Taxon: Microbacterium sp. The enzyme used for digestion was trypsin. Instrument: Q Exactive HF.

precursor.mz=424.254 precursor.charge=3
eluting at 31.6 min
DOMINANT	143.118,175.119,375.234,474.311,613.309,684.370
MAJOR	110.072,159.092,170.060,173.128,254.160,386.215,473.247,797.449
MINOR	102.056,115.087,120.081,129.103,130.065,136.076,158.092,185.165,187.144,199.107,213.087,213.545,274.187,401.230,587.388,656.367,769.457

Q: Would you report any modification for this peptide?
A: No.

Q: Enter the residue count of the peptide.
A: 11 amino acid residues.

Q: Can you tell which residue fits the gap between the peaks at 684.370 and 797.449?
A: The separation is 113.079, consistent with leucine or isoleucine (L/I) at residue mass 113.084.

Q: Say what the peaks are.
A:
  375.234 y3
  175.119 y1
  684.370 b6
  797.449 b7
  587.388 y5
  185.165 a2
  102.056 Imm-E
  158.092 y1-NH3
  274.187 y2
  769.457 y7-H2O

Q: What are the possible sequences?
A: VLRDAELVTVR (99%)
Looks chimeric with: RPFPDLASPNR, charge 3, m/z 423.89; its peaks: b2 254.160, y3 386.215, b3 401.230, y4 473.247, b5 613.309